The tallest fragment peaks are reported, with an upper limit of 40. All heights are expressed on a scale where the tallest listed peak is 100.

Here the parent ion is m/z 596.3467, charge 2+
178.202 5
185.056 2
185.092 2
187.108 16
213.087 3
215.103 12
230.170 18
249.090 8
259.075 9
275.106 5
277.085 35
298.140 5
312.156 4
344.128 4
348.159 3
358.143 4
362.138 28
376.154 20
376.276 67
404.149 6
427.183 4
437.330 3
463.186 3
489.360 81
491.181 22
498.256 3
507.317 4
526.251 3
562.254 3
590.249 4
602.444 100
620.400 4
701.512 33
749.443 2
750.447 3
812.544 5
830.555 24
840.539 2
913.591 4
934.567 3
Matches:
* (ac)-MSTLDLIK(tmt) - possible, 40%
* (ac)-MSTLLDIK(tmt) - unlikely, 35%
The order of two neighbouring residues is in doubt.
Peak assignments (first sequence): {"cleaved tag": 230.170, "b3-H2O": 344.128, "b3": 362.138, "y1": 376.276, "y2": 489.360, "a5": 562.254, "b5": 590.249, "y3": 602.444, "y5-H2O": 812.544, "y5": 830.555, "y6-H2O": 913.591}

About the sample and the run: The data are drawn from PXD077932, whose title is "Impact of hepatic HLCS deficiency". Species of origin: Mus musculus. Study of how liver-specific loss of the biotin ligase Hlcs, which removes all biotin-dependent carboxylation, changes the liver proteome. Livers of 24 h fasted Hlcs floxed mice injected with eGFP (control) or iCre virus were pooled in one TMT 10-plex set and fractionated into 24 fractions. The sample: run type: fraction series; material: liver; genotype: Hlcs floxed; time: 24 h fasted; tmt mix: eGFP-injected control and iCre-injected Hlcs liver knockout; fraction: 23. enzyme=trypsin. Instrument: Orbitrap Fusion Lumos, HCD.